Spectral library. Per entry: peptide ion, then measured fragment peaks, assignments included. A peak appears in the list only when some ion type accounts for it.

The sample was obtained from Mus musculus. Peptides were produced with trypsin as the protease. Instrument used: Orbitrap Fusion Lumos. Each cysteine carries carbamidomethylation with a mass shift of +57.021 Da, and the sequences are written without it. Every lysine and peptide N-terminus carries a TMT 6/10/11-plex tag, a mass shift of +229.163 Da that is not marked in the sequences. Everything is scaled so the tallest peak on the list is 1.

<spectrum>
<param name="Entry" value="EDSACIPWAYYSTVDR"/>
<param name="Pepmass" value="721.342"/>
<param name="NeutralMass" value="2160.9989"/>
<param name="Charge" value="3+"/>
<m_z>133.04 136.08 159.09 175.12 230.17 359.21 421.19 474.24 561.27 577.30 604.32 632.31 740.36 764.35 792.34 903.42 905.43 974.46 1160.54 1257.59 1258.60</m_z>
<i>0.22 0.66 0.13 0.67 1.00 0.14 0.10 0.23 0.53 0.18 0.26 0.66 0.12 0.46 0.77 0.24 0.29 0.27 0.14 0.17 0.19</i>
<ann>"imm. C(cam)" "imm. Y" "imm. W" "y1" "intact tag" "b1" "internal WAY" "b2" "b3" "y5" "a4" "b4" "y6" "a5" "b5" "y7" "b6" "y8" "y9" "y10" "y10 M+1"</ann>
</spectrum>
Conf.: 0.99

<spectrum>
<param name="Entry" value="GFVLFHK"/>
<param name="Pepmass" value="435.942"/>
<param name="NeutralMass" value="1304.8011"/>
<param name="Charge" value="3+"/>
<m_z>120.08 230.17 257.14 257.17 259.20 285.14 287.19 359.25 376.28 406.27 434.26 505.33 513.34 533.33 618.42 646.41 660.40</m_z>
<i>0.48 1.00 0.02 0.15 0.02 0.03 0.11 0.02 0.44 0.19 0.45 0.16 0.13 0.37 0.05 0.13 0.03</i>
<ann>"imm. F" "intact tag" "internal FH-CO" "y2 2+" "a1" "internal FH" "b1" "y1-NH3" "y1" "a2" "b2" "a3" "y2" "b3" "a4" "b4" "y3"</ann>
</spectrum>
Conf.: 0.99